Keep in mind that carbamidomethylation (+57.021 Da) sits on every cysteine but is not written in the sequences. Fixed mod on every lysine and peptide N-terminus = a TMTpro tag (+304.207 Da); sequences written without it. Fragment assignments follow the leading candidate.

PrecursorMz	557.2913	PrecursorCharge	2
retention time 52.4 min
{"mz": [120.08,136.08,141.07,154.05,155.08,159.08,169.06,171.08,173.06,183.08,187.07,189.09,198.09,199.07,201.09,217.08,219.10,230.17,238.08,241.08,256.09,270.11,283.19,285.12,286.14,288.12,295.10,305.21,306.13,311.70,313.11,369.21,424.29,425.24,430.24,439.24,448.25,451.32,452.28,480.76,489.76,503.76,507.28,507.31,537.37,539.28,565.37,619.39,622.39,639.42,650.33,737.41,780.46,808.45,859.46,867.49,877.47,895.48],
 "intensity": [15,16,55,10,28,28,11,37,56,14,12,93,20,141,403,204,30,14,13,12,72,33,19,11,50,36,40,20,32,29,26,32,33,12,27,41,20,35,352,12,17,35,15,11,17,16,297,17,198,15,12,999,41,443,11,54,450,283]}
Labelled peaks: y2+ (219.10), y3+ (306.13), b1+ (452.28), b2+ (565.37), b3+ (622.39), b4+ (737.41), b5+ (808.45), b6+ (895.48), y2-H2O+ (201.09), y3-H2O+ (288.12), b6-H2O+ (877.47), a1+ (424.29), a2+ (537.37), a5+ (780.46), a6+ (867.49), internal AS-H2O (141.07), internal AS (159.08), internal GD (173.06), internal DA (187.07), internal SE-CO (189.09), internal SE-H2O (199.07), internal SE (217.08), internal LGD (286.14), immonium F (120.08), cleaved tag (305.21)
Candidates, best first: {"FLGDASEA": "99%"}
Formula: C43[13C]7H77N9[15N]2O17
Monoisotopic mass: 1112.5674 Da
Explained intensity: 86%
Cleavages seen: 6 of 7
Stretches of unproven order: E7-A8

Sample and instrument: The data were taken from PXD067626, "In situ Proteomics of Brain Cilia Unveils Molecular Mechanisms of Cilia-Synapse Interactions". Sample species: Mus musculus. Conditions of this sample: extract: streptavidin-enriched biotinylated proteins; fraction: fraction 3. The enzyme used for digestion was trypsin. The fragmentation method was HCD.